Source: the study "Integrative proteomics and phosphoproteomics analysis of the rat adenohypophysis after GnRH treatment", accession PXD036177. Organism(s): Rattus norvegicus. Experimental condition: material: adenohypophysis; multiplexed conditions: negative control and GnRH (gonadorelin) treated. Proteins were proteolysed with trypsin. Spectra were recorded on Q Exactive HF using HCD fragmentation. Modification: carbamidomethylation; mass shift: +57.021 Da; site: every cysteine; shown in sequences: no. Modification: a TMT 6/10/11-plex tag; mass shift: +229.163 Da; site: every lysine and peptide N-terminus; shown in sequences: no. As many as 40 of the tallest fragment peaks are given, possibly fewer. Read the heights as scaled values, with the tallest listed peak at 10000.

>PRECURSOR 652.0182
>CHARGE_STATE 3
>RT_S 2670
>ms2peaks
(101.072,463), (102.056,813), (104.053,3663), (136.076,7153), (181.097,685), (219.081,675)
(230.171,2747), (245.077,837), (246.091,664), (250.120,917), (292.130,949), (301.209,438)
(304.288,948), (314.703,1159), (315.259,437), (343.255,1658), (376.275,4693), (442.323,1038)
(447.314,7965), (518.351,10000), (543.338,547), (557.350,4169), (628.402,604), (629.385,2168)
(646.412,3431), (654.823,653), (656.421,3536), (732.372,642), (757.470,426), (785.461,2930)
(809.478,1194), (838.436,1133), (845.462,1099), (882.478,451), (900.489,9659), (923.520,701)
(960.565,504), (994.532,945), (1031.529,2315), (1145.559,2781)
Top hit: LVDVEDMNYQAAK, probability 0.99
Molecular formula: C80[13C]8H142N18[15N]2O27S
Monoisotopic mass: 1953.0283 Da
Precursor error: +2.3 ppm
Cleavages seen: 12 of 12
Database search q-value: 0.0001
From protein: Long-chain-fatty-acid--CoA ligase 1 (Acsl1, P18163)
Position in protein: 492-504
Peaks accounted for: 101.072 [immonium Q] | 102.056 [immonium E] | 104.053 [immonium M] | 136.076 [immonium Y] | 230.171 [cleaved tag] | 245.077 [internal ED] | 246.091 [internal MN] | 292.130 [internal YQ] | 315.259 [a1] | 343.255 [b1] | 376.275 [y1] | 442.323 [b2] | 447.314 [y2] | 518.351 [y3] | 557.350 [b3] | 628.402 [y4-H2O] | 629.385 [y4-NH3] | 646.412 [y4] | 656.421 [b4] | 757.470 [a5] | 785.461 [b5] | 809.478 [y5] | 882.478 [b6-H2O] | 900.489 [b6] | 923.520 [y6] | 1031.529 [b7] | 1145.559 [b8]